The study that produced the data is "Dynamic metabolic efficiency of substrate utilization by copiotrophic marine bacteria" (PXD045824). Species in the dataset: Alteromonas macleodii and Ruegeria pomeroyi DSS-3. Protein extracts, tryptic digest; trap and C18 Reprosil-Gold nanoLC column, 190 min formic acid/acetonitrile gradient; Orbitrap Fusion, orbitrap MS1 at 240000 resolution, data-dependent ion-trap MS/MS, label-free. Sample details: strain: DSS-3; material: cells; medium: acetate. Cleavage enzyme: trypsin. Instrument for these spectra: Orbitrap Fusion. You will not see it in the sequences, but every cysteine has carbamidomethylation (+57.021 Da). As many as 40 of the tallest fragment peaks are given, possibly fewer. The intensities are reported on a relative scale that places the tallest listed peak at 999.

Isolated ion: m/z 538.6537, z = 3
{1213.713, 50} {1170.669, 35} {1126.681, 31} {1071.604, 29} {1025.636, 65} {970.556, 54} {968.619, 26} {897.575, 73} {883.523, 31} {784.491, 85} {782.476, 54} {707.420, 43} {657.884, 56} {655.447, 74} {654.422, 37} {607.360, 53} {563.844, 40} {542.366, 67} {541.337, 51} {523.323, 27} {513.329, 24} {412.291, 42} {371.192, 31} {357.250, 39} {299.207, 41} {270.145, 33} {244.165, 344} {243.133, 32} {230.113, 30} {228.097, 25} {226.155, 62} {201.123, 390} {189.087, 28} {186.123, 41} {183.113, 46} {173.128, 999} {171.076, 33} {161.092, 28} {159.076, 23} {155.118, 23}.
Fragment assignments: 159.08: int TG, 161.09: int TS-CO, 171.08: int TS-H2O, 173.13: a2, 183.11: b2-H2O, 186.12: int GK, 189.09: int TS, 201.12: b2, 226.16: y2-H2O, 230.11: int TGA, 243.13: int LE, 244.17: y2, 299.21: int LGK, 357.25: y3, 371.19: int GALE, 412.29: int LGKI, 542.37: y5, 563.84: y11^2, 607.36: y12^2, 655.45: y6, 657.88: y13^2, 707.42: y14^2, 784.49: y7, 897.58: y8, 968.62: y9, 1025.64: y10, 1126.68: y11, 1213.71: y12
Peptide call: TVVTSTGALELGKIPK
P(correct): 0.99
Competing matches: none
Modified residues: none
Theoretical neutral mass: 1612.9400 Da
Bonds covered: 12 of 15
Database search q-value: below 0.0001
Source protein: Dihydrolipoyl dehydrogenase (lpdA, Q5LXD1)
Taxon: Ruegeria pomeroyi
Order not shown by the fragments: T1-V2, G12-K13, P15-K16